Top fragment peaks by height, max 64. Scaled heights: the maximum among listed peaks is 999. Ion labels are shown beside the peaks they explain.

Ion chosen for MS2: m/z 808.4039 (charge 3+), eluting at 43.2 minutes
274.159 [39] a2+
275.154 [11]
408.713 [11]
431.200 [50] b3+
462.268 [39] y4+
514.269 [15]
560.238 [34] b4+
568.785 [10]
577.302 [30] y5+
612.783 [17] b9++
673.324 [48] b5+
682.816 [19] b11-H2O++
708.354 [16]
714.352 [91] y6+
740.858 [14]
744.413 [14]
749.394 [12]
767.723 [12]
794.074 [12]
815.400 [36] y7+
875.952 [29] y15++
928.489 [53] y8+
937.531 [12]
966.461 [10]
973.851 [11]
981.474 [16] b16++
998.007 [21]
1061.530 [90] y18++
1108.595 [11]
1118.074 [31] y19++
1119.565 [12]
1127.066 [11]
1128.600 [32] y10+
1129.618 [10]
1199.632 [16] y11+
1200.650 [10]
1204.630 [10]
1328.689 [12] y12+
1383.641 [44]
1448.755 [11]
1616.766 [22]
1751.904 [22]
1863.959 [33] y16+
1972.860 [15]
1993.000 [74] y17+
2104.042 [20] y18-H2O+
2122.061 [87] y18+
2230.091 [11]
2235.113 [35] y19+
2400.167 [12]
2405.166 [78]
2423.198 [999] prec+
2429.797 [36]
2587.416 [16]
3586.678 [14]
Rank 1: [Carbamidomethyl]-MLEEIMKYEASILTHDSSIR [0.85]
Error: +1.1 ppm; Matched intensity: 78%; From protein: Fibrinogen gamma chain (FGG, P02679)

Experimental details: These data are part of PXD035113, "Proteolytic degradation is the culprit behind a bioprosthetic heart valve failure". Organism of origin: Homo sapiens. The protease used was trypsin. For these measurements the instrument was maXis.